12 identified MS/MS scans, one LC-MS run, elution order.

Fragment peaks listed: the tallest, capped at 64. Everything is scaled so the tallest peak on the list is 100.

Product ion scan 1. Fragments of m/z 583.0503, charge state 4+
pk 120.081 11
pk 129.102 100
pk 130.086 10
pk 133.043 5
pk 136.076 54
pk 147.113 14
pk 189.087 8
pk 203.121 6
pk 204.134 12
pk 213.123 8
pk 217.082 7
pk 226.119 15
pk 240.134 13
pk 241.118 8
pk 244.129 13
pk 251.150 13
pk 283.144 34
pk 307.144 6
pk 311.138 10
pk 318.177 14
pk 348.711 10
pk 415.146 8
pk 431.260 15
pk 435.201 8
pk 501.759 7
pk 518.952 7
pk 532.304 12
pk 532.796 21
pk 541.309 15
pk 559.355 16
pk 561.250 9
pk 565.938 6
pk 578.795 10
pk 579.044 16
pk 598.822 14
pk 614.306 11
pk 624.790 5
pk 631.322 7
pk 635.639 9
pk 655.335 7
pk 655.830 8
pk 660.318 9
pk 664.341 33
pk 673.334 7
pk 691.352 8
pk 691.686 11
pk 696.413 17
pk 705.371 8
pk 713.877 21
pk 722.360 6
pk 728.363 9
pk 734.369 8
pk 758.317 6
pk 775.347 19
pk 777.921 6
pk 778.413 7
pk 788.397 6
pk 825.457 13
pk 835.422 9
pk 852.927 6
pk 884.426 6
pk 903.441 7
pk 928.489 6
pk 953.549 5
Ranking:
1. KESESVDKVMDQKEHKLNGK - confident
Calculated monoisotopic mass: 2328.1744 Da | Precursor error: -1.0 ppm
Labelled peaks: 147.113 y1 +K, 204.134 y2 +G, 318.177 y3 +N, 431.260 y4 +L, 559.355 y5 +K, 696.413 y6 +H, 348.711 y6++, 825.457 y7 +E, 953.549 y8 +K, 541.309 y9++ +Q, 598.822 y10++ +D, 664.341 y11++ +M, 713.877 y12++ +V, 777.921 y13++ +K, 518.952 y13+++, 928.489 y16++ +SVD, 691.352 y18+++ +SE, 734.369 y19+++ +E, 561.250 b5, 660.318 b6 +V, 775.347 b7 +D, 903.441 b8 +K, 501.759 b9++ +V, 624.790 b11++ +MD, 728.363 b19+++, 129.102 y1-H2O, 130.086 y1-NH3, 532.304 y9-H2O++, 532.796 y9-NH3++, 655.335 y11-H2O++, 655.830 y11-NH3++, 240.134 b2-H2O, 241.118 b2-NH3, 758.317 b7-NH3, 578.795 parent-NH3++++, 189.087 internal-ES-CO, 217.082 internal-ES, 244.129 internal-DK, 579.044 parent-NH3++++ iso1, 691.686 y18+++ iso1

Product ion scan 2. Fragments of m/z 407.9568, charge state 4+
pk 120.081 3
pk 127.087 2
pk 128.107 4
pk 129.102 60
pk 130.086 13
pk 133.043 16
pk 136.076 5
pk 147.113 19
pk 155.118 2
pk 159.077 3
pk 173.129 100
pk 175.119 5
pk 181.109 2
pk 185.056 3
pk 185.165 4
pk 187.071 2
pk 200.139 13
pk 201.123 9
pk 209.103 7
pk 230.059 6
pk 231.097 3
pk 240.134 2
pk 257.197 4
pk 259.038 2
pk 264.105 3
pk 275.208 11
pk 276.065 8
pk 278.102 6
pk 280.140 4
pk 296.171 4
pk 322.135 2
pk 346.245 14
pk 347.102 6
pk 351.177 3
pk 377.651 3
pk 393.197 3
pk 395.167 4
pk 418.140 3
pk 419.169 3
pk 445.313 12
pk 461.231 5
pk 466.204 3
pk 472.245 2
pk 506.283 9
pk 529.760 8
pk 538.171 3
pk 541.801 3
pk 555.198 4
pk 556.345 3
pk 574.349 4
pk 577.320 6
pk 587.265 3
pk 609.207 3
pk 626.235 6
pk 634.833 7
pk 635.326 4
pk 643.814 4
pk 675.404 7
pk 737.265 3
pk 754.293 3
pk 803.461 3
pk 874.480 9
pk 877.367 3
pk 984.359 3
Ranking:
1. SLC[+57.0215]DAAHAQTEVAKK - confident
Calculated monoisotopic mass: 1627.7988 Da | Precursor error: -0.4 ppm
Labelled peaks: 147.113 y1 +K, 275.208 y2 +K, 346.245 y3 +A, 445.313 y4 +V, 675.404 y6 +TE, 803.461 y7 +Q, 506.283 y9++ +HA, 541.801 y10++ +A, 577.320 y11++ +A, 634.833 y12++ +D, 201.123 b2 +SL, 129.102 y1-H2O, 130.086 y1-NH3, 257.197 y2-H2O, 556.345 y5-H2O, 173.129 a2, 159.077 internal-DA-CO, 181.109 internal-AH-CO, 187.071 internal-DA, 200.139 internal-AK, 209.103 internal-AH, 231.097 internal-TE, 276.065 internal-C[+57.0215]D, 280.140 internal-AAH, 347.102 internal-C[+57.0215]DA, 351.177 internal-AAHA, 395.167 internal-DAAH, 418.140 internal-C[+57.0215]DAA, 133.043 imm C(cam)

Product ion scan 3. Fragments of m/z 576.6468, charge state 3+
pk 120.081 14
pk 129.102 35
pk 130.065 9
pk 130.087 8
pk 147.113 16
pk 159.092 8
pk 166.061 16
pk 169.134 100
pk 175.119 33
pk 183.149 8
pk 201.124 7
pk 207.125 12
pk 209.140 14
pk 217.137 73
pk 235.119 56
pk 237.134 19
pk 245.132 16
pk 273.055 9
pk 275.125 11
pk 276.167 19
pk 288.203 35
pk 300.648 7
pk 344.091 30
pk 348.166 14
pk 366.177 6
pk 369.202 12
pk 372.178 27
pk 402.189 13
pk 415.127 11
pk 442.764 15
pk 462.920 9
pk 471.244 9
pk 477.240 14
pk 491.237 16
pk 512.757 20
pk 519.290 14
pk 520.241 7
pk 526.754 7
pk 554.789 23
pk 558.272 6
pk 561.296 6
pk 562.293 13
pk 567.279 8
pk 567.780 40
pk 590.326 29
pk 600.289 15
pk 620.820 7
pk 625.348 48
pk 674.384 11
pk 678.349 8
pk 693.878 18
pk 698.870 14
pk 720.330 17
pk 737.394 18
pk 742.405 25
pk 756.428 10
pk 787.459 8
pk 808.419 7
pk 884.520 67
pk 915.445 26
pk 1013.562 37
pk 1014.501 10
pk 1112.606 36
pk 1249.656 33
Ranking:
1. LMPHHVEPLERLEK - confident
Calculated monoisotopic mass: 1726.9189 Da | Precursor error: -0.2 ppm
Labelled peaks: 147.113 y1 +K, 674.384 y5, 884.520 y7 +PL, 442.764 y7++, 1013.562 y8 +E, 625.348 y10++ +HV, 693.878 y11++ +H, 462.920 y11+++, 742.405 y12++ +P, 245.132 b2 +LM, 129.102 y1-H2O, 130.087 y1-NH3, 217.137 a2, 348.166 internal-HVE-H2O, 366.177 internal-HVE, 372.178 internal-PHH, 471.244 internal-PHHV, 600.289 internal-PHHVE

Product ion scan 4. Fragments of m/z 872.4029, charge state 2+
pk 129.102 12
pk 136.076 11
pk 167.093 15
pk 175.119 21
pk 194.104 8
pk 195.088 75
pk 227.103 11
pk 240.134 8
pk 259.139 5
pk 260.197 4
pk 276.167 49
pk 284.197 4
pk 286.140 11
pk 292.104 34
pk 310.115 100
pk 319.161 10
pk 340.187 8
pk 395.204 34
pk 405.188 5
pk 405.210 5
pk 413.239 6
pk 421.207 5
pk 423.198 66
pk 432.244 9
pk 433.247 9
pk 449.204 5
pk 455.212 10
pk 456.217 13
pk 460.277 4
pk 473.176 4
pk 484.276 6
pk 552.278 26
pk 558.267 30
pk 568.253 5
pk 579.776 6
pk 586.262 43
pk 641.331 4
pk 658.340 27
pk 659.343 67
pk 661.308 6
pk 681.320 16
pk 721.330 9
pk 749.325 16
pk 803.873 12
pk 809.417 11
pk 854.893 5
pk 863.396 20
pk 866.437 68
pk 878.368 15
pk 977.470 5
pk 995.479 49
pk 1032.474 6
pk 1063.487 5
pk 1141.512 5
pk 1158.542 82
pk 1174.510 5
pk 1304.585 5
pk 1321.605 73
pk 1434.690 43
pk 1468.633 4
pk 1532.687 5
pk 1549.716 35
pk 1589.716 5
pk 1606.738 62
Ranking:
1. HGDLYYEGKEFETR - confident
Calculated monoisotopic mass: 1742.7900 Da | Precursor error: +0.7 ppm
Labelled peaks: 175.119 y1 +R, 276.167 y2 +T, 405.210 y3 +E, 552.278 y4 +F, 681.320 y5 +E, 809.417 y6 +K, 866.437 y7 +G, 995.479 y8 +E, 1158.542 y9 +Y, 579.776 y9++, 1321.605 y10 +Y, 661.308 y10++, 1434.690 y11 +L, 1549.716 y12 +D, 1606.738 y13 +G, 803.873 y13++, 195.088 b2 +HG, 310.115 b3 +D, 423.198 b4 +L, 586.262 b5 +Y, 749.325 b6 +Y, 878.368 b7 +E, 1063.487 b9 +GK, 1468.633 b12 +EFE, 259.139 y2-NH3, 977.470 y8-H2O, 1141.512 y9-NH3, 1304.585 y10-NH3, 1532.687 y12-NH3, 1589.716 y13-NH3, 292.104 b3-H2O, 405.188 b4-H2O, 568.253 b5-H2O, 1174.510 b10-H2O, 167.093 a2, 395.204 a4, 558.267 a5, 721.330 a6, 863.396 parent-H2O++, 286.140 internal-GDL, 449.204 internal-GDLY, 136.076 imm Y

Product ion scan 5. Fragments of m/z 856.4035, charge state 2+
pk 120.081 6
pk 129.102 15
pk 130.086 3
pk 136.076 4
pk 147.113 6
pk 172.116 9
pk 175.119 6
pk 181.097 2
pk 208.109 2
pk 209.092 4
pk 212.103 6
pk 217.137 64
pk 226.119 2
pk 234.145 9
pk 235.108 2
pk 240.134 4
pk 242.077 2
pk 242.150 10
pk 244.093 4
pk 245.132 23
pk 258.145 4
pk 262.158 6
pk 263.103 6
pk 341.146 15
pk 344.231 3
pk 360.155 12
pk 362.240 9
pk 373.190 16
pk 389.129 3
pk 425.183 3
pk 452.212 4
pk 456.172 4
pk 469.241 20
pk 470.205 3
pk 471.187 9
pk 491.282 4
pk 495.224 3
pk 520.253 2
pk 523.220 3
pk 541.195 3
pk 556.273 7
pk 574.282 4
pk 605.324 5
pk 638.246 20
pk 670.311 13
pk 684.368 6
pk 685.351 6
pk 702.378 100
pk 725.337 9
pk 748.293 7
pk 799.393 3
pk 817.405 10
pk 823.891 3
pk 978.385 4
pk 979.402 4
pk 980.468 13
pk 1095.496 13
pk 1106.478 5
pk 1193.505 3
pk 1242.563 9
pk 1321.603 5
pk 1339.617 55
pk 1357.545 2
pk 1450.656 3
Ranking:
1. MLQPFDYDPNEKSK - confident
Calculated monoisotopic mass: 1710.7923 Da | Precursor error: +0.1 ppm
Labelled peaks: 147.113 y1 +K, 234.145 y2 +S, 362.240 y3 +K, 491.282 y4 +E, 605.324 y5 +N, 702.378 y6 +P, 817.405 y7 +D, 980.468 y8 +Y, 1095.496 y9 +D, 1242.563 y10 +F, 1339.617 y11 +P, 670.311 y11++, 245.132 b2 +ML, 373.190 b3 +Q, 129.102 y1-H2O, 130.086 y1-NH3, 344.231 y3-H2O, 684.368 y6-H2O, 685.351 y6-NH3, 799.393 y7-H2O, 1321.603 y11-H2O, 1450.656 y12-NH3, 725.337 y12-H2O++, 217.137 a2, 212.103 internal-PN, 226.119 internal-QP, 235.108 internal-FD-CO, 240.134 internal-EK-H2O, 242.150 internal-LQ, 244.093 internal-NE, 258.145 internal-EK, 263.103 internal-FD, 341.146 internal-PNE, 360.155 internal-PFD, 456.172 internal-DPNE, 469.241 internal-PNEK, 523.220 internal-PFDY, 541.195 internal-FDYD, 556.273 internal-PNEKS, 638.246 internal-PFDYD, 120.081 imm F, 136.076 imm Y

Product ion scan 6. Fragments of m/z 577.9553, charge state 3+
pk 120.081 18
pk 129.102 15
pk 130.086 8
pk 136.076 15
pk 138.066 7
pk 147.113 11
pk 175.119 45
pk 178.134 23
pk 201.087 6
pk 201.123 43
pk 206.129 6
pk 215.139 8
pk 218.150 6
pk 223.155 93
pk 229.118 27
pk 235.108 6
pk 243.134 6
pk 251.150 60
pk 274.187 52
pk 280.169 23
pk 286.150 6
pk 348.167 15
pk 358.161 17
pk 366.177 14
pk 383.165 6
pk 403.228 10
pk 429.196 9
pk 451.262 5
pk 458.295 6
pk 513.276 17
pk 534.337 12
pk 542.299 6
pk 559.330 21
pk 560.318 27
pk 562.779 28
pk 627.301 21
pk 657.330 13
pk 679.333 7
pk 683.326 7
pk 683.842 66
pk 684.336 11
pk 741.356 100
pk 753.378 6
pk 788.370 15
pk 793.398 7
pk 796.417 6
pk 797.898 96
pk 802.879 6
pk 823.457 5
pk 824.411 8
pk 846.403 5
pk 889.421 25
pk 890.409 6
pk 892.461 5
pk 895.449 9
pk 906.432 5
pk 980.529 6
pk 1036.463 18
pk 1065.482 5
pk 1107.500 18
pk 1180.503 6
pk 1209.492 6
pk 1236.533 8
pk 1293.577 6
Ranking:
1. HLDIEAFTMDREVR - confident
Calculated monoisotopic mass: 1730.8410 Da | Precursor error: +1.8 ppm
Labelled peaks: 175.119 y1 +R, 274.187 y2 +V, 403.228 y3 +E, 559.330 y4 +R, 280.169 y4++, 562.779 y9++, 627.301 y10++ +E, 683.842 y11++ +I, 741.356 y12++ +D, 797.898 y13++ +L, 251.150 b2 +HL, 366.177 b3 +D, 542.299 y4-NH3, 657.330 y5-NH3, 788.370 y6-NH3, 889.421 y7-NH3, 348.167 b3-H2O, 223.155 a2, 201.087 internal-EA, 201.123 internal-LD-CO, 215.139 internal-IE-CO, 229.118 internal-LD, 243.134 internal-IE, 286.150 internal-RE, 358.161 internal-DIE, 429.196 internal-DIEA, 120.081 imm F

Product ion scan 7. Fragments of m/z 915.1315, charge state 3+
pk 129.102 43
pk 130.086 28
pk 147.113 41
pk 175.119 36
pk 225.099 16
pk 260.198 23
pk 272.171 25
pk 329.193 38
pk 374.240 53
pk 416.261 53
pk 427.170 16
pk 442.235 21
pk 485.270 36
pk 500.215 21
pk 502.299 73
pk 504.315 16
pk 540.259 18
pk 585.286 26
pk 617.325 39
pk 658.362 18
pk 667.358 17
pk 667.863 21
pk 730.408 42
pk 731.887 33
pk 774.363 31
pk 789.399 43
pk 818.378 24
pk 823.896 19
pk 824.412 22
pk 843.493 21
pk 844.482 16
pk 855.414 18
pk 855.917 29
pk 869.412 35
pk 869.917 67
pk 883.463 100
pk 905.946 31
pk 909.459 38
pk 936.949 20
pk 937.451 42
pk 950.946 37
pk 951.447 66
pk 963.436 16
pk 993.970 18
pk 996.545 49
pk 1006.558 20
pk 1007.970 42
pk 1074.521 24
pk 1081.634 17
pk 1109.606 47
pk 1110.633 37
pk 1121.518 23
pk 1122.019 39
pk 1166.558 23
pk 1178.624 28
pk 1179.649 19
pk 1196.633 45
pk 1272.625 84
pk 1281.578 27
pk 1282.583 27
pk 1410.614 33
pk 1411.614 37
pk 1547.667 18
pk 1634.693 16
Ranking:
1. ATRPLTQDLLSHEDC[+57.0215]YILDQGGLK - confident
Calculated monoisotopic mass: 2742.3647 Da | Precursor error: +2.9 ppm
Labelled peaks: 147.113 y1 +K, 260.198 y2 +L, 374.240 y4 +GG, 502.299 y5 +Q, 617.325 y6 +D, 730.408 y7 +L, 843.493 y8 +I, 1006.558 y9 +Y, 774.363 y13++, 329.193 b3 +ATR, 883.463 b8, 442.235 b8++, 996.545 b9 +L, 731.887 b13++, 789.399 b14++ +D, 869.412 b15++ +C[+57.0215], 950.946 b16++ +Y, 129.102 y1-H2O, 130.086 y1-NH3, 485.270 y5-NH3, 658.362 b12-H2O++, 909.459 parent-NH3+++, 225.099 internal-SH, 869.917 b15++ iso1, 951.447 b16++ iso1

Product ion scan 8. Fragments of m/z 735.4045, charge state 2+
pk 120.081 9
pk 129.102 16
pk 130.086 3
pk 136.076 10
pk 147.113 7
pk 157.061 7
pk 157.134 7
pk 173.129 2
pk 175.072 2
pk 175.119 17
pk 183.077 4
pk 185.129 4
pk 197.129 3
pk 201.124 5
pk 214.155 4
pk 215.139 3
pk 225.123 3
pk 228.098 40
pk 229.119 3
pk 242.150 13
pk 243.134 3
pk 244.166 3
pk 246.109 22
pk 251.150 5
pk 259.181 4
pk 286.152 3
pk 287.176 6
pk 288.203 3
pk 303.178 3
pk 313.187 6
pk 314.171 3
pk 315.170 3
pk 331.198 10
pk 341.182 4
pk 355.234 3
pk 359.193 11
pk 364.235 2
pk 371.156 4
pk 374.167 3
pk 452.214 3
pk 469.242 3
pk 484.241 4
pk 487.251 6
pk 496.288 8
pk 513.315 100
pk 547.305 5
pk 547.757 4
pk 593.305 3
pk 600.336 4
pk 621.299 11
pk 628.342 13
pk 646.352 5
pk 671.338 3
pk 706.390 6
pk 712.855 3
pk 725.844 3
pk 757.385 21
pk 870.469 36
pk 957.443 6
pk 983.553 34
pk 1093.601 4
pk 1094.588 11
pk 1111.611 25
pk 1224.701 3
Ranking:
1. SSAIQLLEDPLQR - confident
Calculated monoisotopic mass: 1468.7886 Da | Precursor error: +4.0 ppm
Labelled peaks: 175.119 y1 +R, 303.178 y2 +Q, 513.315 y4 +PL, 628.342 y5 +D, 757.385 y6 +E, 870.469 y7 +L, 983.553 y8 +L, 1111.611 y9 +Q, 1224.701 y10 +I, 175.072 b2 +SS, 246.109 b3 +A, 359.193 b4 +I, 487.251 b5 +Q, 600.336 b6 +L, 286.152 y2-NH3, 496.288 y4-NH3, 1093.601 y9-H2O, 1094.588 y9-NH3, 547.305 y9-H2O++, 157.061 b2-H2O, 228.098 b3-H2O, 341.182 b4-H2O, 469.242 b5-H2O, 331.198 a4, 157.134 internal-AI-CO, 185.129 internal-AI, 214.155 internal-IQ-CO, 215.139 internal-LE-CO, 225.123 internal-LE-H2O, 242.150 internal-IQ, 243.134 internal-LE, 313.187 internal-AIQ, 355.234 internal-IQL

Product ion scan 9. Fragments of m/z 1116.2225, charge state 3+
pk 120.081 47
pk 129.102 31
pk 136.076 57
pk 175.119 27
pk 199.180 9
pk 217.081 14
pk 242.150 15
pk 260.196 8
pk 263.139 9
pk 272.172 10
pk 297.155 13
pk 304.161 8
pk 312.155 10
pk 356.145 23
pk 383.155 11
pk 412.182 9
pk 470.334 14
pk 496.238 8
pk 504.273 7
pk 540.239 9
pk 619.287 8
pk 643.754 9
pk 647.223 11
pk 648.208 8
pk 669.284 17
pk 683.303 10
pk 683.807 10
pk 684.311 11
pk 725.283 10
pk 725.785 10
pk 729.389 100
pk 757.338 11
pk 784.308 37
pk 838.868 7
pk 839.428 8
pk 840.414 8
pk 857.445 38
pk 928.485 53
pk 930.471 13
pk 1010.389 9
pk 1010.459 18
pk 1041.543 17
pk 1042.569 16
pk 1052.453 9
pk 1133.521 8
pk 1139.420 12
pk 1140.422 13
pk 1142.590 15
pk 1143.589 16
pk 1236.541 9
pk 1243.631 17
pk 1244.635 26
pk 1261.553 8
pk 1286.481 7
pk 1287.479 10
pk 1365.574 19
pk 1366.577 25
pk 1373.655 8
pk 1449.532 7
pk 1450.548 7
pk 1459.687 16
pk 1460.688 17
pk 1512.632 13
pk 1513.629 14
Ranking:
1. LLPAQDQEDPEEFYVLSETTLAQPQSLER - probable
Calculated monoisotopic mass: 3345.6252 Da | Precursor error: +6.1 ppm
Labelled peaks: 175.119 y1 +R, 304.161 y2 +E, 504.273 y4 +SL, 729.389 y6 +PQ, 857.445 y7 +Q, 928.485 y8 +A, 839.428 y7-H2O, 840.414 y7-NH3, 199.180 a2, 297.155 internal-PAQ, 356.145 internal-PEE, 412.182 internal-PAQD, 540.239 internal-PAQDQ, 669.284 internal-PAQDQE, 120.081 imm F, 136.076 imm Y

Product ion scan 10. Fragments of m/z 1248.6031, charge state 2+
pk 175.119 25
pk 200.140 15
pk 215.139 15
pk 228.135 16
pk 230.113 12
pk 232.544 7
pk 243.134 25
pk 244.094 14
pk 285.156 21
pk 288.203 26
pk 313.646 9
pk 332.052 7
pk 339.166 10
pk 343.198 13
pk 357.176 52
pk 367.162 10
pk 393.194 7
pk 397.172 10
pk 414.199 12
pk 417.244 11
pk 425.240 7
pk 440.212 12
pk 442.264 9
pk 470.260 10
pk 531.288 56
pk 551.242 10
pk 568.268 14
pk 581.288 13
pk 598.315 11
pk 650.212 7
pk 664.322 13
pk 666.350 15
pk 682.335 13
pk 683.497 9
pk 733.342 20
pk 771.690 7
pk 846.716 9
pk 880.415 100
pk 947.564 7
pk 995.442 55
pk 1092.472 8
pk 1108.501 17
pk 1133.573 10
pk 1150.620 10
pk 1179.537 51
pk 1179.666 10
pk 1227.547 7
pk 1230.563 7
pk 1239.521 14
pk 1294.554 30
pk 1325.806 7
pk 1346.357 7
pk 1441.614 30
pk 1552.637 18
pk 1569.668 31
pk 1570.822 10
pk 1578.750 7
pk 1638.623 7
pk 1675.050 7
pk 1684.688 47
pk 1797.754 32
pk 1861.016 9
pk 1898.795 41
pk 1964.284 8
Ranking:
1. IENLGATLDQFDAIDFSDNEIR - confident
Calculated monoisotopic mass: 2495.1816 Da | Precursor error: +4.0 ppm
Labelled peaks: 175.119 y1 +R, 288.203 y2 +I, 417.244 y3 +E, 531.288 y4 +N, 733.342 y6 +SD, 880.415 y7 +F, 995.442 y8 +D, 243.134 b2 +IE, 357.176 b3 +N, 470.260 b4 +L, 598.315 b6 +GA, 339.166 b3-H2O, 581.288 b6-NH3, 682.335 b7-NH3, 215.139 a2, 442.264 a4, 230.113 internal-GAT, 285.156 internal-NLG, 343.198 internal-LGAT, 414.199 internal-ENLG

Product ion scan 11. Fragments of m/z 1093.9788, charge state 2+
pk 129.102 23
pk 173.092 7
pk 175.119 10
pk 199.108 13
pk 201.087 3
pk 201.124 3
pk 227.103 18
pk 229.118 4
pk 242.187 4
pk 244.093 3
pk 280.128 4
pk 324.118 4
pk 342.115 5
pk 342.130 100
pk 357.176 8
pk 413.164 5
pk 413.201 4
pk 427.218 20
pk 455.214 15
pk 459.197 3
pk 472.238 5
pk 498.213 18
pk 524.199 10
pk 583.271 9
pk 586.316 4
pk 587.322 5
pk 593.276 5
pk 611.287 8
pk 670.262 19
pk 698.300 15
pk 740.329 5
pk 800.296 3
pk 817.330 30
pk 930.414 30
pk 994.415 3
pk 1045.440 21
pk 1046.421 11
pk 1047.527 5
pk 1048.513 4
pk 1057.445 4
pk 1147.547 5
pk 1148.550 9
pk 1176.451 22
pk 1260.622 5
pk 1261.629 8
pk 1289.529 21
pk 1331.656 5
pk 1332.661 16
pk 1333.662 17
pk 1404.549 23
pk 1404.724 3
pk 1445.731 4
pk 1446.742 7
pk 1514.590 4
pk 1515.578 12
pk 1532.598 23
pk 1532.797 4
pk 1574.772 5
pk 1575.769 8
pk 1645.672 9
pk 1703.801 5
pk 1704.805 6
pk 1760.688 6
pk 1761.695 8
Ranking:
1. EAPEDIQDLMDIFGDRYC[+57.0215] - probable
Calculated monoisotopic mass: 2185.9296 Da | Precursor error: +6.1 ppm
Labelled peaks: 342.115 y2 +YC[+57.0215], 498.213 y3 +R, 670.262 y5 +GD, 817.330 y6 +F, 930.414 y7 +I, 1045.440 y8 +D, 201.087 b2 +EA, 280.128 b3-H2O, 524.199 b5-H2O, 173.092 a2, 324.118 internal-PED-H2O, 342.130 internal-PED, 357.176 internal-DIQ, 413.164 internal-APED, 455.214 internal-PEDI, 583.271 internal-PEDIQ, 698.300 internal-PEDIQD

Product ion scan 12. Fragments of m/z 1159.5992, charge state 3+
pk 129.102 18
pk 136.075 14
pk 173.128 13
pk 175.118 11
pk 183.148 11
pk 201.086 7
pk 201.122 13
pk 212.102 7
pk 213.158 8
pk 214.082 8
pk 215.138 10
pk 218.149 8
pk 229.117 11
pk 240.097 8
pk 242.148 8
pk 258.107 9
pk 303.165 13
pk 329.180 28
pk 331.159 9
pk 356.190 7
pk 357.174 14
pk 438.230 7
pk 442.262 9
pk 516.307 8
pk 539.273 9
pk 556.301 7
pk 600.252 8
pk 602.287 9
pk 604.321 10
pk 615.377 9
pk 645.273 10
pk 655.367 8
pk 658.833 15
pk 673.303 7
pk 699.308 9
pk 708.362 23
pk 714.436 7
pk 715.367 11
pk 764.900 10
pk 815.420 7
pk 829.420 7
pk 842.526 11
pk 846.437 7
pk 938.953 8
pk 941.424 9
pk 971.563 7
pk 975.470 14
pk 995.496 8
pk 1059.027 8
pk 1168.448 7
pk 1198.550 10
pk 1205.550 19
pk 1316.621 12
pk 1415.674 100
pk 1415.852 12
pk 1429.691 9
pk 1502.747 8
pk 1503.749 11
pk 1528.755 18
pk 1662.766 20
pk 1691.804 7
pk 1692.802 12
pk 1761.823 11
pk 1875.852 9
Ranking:
1. SSGVENALTKSELLVEQYLPLTEEELEKEAK - probable
Calculated monoisotopic mass: 3475.7821 Da | Precursor error: -1.8 ppm
Labelled peaks: 218.149 y2 +AK, 604.321 y5 +EKE, 975.470 y8 +EEL, 1205.550 y10 +TE, 708.362 y12++ +PL, 846.437 y14++ +YL, 331.159 b4, 645.273 b7 +ENA, 602.287 b12++, 658.833 b13++ +L, 715.367 b14++ +L, 764.900 b15++ +V, 829.420 b16++ +E, 129.102 y1-H2O, 201.122 y2-NH3, 329.180 y3-H2O, 214.082 b3-H2O, 357.174 internal-VEQ, 699.308 internal-PLTEEE, 136.075 imm Y

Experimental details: Species: Homo sapiens. Sample conditions: clinical group: histologically normal; time: fetal; material: liver; extract: basic reversed-phase peptide fractionation; method: basic reversed-phase fractionation, LTQ Orbitrap Elite; fraction: 14. Which fragmentation method? HCD.